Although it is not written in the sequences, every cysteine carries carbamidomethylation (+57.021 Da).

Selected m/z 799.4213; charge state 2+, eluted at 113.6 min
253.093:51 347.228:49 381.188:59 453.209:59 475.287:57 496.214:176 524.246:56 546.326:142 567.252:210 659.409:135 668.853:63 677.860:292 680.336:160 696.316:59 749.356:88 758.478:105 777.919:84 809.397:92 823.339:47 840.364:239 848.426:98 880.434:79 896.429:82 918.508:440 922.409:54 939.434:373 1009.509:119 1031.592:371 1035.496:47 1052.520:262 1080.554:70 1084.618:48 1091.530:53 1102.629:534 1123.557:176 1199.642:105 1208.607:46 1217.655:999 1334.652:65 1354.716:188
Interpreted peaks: 347.228 -> y3 +TVK; 475.287 -> y4 +Q; 546.326 -> y5 +A; 659.409 -> y6 +L; 758.478 -> y7 +V; 918.508 -> y8 +C; 1031.592 -> y9 +L; 1102.629 -> y10 +A; 1217.655 -> y11 +D; 1354.716 -> y12 +H; 677.860 -> y12++; 381.188 -> b3 +(carb)-SLH; 496.214 -> b4 +D; 567.252 -> b5 +A; 680.336 -> b6 +L; 840.364 -> b7 +C; 939.434 -> b8 +V; 1052.520 -> b9 +L; 1123.557 -> b10 +A; 1084.618 -> y10-H2O; 1199.642 -> y11-H2O; 668.853 -> y12-H2O++; 1334.652 -> b12-H2O; 253.093 -> internal HD
Sequence: (carb)-SLHDALCVLAQTVK - 85%
Molecular formula: C68H116N20O22S | Theoretical neutral mass: 1596.8294 Da | Bonds covered: 10 of 13 | Source protein: T-complex protein 1 subunit beta (CCT2, P78371) | Residues whose order the peaks leave open: S1-L2, T12-K14

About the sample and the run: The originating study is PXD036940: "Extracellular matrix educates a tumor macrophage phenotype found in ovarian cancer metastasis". Species sampled: Homo sapiens. The study asks whether the tumor extracellular matrix directly educates tumor-associated macrophage phenotypes in ovarian cancer omental metastasis. Patient metastatic tissues were decellularized, and their ECM composition was profiled by ECM-focused proteomics; these profiles were grouped into ECM composition groups and related to disease score and immune cell counts. Monocytes were then cultured on the decellularized tissues. Decellularized tissue sections; ECM enriched, solubilized in 8 M urea, reduced, alkylated, Lys-C and trypsin digested; label-free nanoUPLC-MS/MS (Orbitrap), Mascot search. Recorded for this sample: clinical group: ovarian cancer metastasis; extract: ECM enrichment, urea solubilization, trypsin digest. Protein cleavage by trypsin. Acquisition was done on Q Exactive.